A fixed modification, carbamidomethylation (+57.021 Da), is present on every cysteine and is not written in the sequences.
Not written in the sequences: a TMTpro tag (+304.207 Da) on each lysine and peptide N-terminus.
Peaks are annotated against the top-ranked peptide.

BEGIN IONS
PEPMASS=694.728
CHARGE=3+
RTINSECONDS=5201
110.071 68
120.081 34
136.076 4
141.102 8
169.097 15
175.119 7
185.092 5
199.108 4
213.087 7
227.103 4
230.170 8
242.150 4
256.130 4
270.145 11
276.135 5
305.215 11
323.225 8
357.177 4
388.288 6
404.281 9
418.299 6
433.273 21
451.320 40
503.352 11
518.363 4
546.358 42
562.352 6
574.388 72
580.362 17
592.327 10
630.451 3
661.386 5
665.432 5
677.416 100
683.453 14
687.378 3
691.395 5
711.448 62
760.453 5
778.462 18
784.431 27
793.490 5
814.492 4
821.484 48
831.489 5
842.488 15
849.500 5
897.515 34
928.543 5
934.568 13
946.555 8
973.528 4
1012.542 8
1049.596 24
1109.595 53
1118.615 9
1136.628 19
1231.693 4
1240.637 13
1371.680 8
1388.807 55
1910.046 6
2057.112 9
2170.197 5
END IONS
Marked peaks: 451.320 (y1 +K) | 580.362 (y2 +E) | 677.416 (y3 +P) | 778.462 (y4 +T) | 849.500 (y5 +A) | 946.555 (y6 +P) | 433.273 (b1 +Q) | 546.358 (b2 +L) | 821.484 (b4 +FQ) | 934.568 (b5 +L) | 1049.596 (b6 +D) | 1136.628 (b7 +S) | 562.352 (y2-H2O) | 760.453 (y4-H2O) | 831.489 (y5-H2O) | 928.543 (y6-H2O) | 1118.615 (b7-H2O) | 518.363 (a2) | 665.432 (a3) | 793.490 (a4) | 141.102 (internal-PA-CO) | 169.097 (internal-PA) | 185.092 (internal-SP) | 199.108 (internal-TP) | 227.103 (internal-PE) | 242.150 (internal-QL) | 256.130 (internal-SPA) | 270.145 (internal-PAT) | 276.135 (internal-FQ) | 357.177 (internal-QLD) | 120.081 (F immonium) | 305.215 (tag ion)
Plausible peptides: {"QLFQLDSPATPEK": "near certain, 99%"}
Intensity explained: 48%; Backbone bonds with an ion: 11 of 12; Protein: Xanthine dehydrogenase/oxidase (Xdh, P22985); Position in protein: 1291-1303

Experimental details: The sample comes from Rattus norvegicus. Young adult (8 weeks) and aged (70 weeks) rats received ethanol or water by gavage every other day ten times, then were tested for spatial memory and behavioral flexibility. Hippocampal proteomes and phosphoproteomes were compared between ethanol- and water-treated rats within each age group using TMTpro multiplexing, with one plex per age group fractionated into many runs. Recorded for this sample: material: hippocampus; time: young adult (8 weeks old at start); tmt mix: ethanol gavage and water gavage rats; fraction: 7. Enzymatic digestion was performed using trypsin. Instrument = Q Exactive HF.